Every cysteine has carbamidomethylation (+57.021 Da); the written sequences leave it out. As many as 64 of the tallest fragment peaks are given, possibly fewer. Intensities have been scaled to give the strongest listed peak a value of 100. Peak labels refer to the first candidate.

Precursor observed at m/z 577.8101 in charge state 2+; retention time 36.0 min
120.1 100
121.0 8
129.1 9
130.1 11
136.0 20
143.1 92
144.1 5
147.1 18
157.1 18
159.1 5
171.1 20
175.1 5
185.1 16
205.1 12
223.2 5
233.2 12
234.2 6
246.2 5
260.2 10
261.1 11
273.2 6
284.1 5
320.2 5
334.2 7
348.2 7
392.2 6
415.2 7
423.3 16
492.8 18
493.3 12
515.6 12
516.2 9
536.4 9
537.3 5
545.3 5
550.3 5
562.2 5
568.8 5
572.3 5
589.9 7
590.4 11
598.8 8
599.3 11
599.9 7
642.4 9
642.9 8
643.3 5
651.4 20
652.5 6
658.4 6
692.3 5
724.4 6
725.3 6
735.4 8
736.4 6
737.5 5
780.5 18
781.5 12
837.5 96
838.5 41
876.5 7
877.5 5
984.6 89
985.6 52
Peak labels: 120.1: imm(F) | 837.5: y7+ | 143.1: a2+ | 984.6: y8+ | 985.6: y8+ isotope | 838.5: y7+ isotope | 171.1: b2+ | 651.4: y5+ | 136.0: imm(Y) | 780.5: y6+ | 147.1: y1+ | 492.8: y8++ | 423.3: y3+ | 130.1: y1-NH3+ | 260.2: y2+ | 536.4: y4+ | 129.1: y1-H2O+ | 652.5: y5+ isotope | 568.8: precursor-H2O++
Top hit: GIFGEDLYLK [99%]
Modified residues: none
Elemental formula: C55H83N11O16
Theoretical neutral mass: 1153.6019 Da
Intensity explained: 66%
Cleavages seen: 8 of 9
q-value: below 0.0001
Source protein: Phosphoglucomutase/phosphomannomutase alpha/beta/alpha domain I (Nmar_1447, A9A3T1)
Measured neutral mass: 1153.606 Da
Residues the ladder does not order: G1-I2

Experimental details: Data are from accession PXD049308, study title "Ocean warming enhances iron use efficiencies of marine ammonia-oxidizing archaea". In terms of species, the sample is from Nitrosopumilus maritimus SCM1. The peptides come from proteins digested with trypsin. MS instrument: Orbitrap Fusion. Fragments were measured at unit resolution, so match them within 0.5 m/z.